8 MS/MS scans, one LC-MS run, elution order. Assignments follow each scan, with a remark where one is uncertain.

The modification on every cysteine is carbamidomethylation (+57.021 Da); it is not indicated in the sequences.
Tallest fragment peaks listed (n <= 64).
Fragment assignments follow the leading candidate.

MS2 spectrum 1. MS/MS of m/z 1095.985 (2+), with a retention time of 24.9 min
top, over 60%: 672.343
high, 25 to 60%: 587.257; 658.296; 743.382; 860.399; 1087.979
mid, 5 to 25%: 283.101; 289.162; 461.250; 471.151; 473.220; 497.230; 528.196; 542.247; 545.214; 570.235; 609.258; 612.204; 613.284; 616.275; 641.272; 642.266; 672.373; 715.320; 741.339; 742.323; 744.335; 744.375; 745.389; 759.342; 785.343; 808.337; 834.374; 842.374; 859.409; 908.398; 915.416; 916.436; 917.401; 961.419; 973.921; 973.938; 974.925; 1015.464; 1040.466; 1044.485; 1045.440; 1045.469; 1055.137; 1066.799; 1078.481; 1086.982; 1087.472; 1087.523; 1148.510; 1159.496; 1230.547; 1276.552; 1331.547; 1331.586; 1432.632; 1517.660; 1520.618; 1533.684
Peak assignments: none
Leading candidate: no peptide assigned

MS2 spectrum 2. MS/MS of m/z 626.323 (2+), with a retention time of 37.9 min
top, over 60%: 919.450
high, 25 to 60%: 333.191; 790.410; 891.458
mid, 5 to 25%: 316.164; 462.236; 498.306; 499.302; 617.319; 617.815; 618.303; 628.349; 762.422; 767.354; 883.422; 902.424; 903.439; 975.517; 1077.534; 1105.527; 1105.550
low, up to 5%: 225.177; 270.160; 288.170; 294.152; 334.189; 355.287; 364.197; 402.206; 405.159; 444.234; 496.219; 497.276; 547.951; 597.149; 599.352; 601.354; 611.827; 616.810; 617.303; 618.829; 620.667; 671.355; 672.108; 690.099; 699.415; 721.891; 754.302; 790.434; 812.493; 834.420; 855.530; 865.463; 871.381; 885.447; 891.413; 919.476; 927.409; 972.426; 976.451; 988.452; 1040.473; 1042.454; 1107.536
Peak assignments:
333.191,y2 +WK
462.236,y3 +E
498.306,b4
790.410,b6 +EY
919.450,b7 +E
1105.527,b8 +W
316.164,y2-NH3
1077.534,y8-H2O
902.424,b7-NH3
355.287,a3
891.458,a7
617.319,prec-H2O++
617.815,prec-NH3++
Leading candidate: RIIDEYEWK - 50%

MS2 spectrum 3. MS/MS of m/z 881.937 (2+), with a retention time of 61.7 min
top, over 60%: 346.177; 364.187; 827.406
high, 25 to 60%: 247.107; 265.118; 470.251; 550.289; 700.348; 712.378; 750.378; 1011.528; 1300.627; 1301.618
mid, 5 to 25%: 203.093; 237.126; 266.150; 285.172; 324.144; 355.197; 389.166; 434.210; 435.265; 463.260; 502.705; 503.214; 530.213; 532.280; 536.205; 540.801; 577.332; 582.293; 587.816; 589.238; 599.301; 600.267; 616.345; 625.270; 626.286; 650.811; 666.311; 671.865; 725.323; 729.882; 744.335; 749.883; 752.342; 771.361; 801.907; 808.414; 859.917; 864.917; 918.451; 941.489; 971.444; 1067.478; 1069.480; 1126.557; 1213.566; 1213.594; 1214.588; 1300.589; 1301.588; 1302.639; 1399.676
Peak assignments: none
Leading candidate: unknown

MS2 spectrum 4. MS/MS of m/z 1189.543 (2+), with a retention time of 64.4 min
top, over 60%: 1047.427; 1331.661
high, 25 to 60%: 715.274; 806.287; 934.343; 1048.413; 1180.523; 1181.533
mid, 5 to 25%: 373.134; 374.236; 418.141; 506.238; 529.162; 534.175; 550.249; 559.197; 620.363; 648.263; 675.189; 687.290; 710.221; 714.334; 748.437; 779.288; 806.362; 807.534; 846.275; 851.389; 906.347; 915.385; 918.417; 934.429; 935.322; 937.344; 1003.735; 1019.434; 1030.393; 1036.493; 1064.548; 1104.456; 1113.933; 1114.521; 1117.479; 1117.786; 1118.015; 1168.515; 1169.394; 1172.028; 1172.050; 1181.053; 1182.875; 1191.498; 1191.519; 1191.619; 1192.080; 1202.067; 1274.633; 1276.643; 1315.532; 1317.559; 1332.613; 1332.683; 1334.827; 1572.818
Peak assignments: none
Leading candidate: unknown

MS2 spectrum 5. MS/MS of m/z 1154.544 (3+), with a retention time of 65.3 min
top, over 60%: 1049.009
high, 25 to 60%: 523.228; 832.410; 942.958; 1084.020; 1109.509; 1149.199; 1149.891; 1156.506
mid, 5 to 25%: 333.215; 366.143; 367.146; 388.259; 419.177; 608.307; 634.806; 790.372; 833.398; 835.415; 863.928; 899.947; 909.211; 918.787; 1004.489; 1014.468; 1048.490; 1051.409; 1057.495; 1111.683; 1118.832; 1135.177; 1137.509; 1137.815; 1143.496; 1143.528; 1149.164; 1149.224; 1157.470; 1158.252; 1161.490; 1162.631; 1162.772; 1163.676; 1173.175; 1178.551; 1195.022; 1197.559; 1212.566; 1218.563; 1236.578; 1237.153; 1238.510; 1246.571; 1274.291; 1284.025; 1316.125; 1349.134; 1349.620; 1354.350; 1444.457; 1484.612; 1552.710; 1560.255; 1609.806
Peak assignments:
832.410,y8
1048.490,y21++
1084.020,y22++ +A
1212.566,y24++ +AW
1349.134,y26++ +CI
523.228,b5
1109.509,b10
1349.620,b12-NH3
1057.495,b20-NH3++
1178.551,b22-NH3++
Leading candidate: GHDNVIECIAWAPDSAGSHILESVANGVTEGQK - 45%

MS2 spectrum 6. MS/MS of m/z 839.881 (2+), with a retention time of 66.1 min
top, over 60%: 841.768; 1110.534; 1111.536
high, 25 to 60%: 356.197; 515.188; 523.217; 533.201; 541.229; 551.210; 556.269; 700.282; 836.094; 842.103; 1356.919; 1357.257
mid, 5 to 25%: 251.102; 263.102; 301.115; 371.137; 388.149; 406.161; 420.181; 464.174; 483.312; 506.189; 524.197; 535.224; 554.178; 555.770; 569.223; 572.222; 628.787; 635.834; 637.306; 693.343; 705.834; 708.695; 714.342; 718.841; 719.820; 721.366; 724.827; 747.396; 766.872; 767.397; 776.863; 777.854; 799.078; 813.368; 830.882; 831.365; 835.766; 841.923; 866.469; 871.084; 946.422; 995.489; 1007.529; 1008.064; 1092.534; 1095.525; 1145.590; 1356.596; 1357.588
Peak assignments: none
Leading candidate: no reliable match

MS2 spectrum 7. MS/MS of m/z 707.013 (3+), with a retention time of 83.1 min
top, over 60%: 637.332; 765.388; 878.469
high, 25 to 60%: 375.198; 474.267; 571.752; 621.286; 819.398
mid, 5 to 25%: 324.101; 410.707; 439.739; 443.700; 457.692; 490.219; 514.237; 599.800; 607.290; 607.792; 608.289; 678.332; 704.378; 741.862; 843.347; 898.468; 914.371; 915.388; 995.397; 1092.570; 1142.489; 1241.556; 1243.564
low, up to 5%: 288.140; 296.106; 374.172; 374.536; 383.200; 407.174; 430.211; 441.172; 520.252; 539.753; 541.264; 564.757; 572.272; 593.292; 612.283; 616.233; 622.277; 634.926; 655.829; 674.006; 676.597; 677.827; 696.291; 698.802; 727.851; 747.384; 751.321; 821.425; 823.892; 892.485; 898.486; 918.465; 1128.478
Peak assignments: none
Leading candidate: unknown

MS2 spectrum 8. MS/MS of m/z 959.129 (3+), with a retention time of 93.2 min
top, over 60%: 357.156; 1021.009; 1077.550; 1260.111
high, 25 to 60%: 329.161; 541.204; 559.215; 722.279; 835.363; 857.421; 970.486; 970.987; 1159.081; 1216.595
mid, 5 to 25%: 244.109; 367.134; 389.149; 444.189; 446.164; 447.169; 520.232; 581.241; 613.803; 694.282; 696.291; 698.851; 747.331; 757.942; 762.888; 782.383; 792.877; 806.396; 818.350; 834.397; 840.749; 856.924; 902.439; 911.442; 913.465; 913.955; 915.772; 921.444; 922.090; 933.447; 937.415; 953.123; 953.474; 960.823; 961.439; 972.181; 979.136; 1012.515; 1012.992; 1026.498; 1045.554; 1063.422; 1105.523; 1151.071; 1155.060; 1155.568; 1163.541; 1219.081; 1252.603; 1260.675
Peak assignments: none
Leading candidate: no confident match

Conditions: Sample organism: Adineta vaga. Sample conditions: material: whole animal soluble protein extract. enzyme=trypsin. The measurements were made on timsTOF Pro.